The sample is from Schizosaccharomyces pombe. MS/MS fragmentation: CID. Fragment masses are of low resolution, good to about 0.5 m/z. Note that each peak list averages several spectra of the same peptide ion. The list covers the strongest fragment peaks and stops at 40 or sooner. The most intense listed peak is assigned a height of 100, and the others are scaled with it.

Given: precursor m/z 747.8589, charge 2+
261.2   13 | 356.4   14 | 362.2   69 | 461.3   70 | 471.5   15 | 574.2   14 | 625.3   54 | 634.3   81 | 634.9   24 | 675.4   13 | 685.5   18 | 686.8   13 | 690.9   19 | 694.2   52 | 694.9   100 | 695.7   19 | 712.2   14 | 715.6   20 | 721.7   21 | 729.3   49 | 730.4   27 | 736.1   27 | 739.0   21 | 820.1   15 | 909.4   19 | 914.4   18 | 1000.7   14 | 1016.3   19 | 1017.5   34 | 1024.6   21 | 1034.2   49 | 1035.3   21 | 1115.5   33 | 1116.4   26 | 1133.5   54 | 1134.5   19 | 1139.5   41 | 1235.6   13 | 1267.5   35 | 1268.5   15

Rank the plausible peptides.
NIQDDSM[Oxidation]TIVTNK
P(correct): 0.99

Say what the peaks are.
mz,ion
261.2,y2
362.2,y3
461.3,y4
574.2,y5
634.3,y11 2+
675.4,y6
690.9,y12 2+
739.0,precursor-H2O 2+
909.4,y8
1024.6,y9
1115.5,b10-H2O
1116.4,b10-H2O isotope
1133.5,b10
1134.5,b10 isotope
1139.5,y10
1267.5,y11
1268.5,y11 isotope

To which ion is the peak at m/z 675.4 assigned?
At m/z 675.4: y6, corresponding to the last 6 residues (TIVTNK), charge 1+.

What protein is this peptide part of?
Vacuolar membrane protein pep3 (pep3, O74925), residues 199 to 211.

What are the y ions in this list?
y2, y3, y4, y5, y6, y8, y9, y10, y11 and y12.